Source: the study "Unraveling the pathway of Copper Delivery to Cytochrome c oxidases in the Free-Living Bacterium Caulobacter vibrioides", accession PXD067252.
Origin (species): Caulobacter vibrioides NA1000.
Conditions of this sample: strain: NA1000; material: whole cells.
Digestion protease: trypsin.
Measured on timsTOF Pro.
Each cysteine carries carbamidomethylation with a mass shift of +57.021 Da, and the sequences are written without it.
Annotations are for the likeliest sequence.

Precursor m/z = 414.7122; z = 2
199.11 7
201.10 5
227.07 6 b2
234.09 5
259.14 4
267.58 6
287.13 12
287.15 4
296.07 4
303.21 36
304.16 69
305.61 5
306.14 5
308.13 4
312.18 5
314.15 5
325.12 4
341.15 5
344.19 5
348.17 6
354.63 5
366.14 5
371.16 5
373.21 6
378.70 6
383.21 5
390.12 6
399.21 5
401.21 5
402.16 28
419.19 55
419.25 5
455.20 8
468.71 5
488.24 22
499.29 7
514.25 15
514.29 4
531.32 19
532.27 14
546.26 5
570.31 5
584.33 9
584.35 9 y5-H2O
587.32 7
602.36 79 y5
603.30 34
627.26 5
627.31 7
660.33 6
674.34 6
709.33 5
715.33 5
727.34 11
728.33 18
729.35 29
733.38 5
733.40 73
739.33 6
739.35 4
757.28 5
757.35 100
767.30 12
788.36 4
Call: (pyro)-QDNISLR - toss-up, 45%
Measured neutral mass: 827.410 Da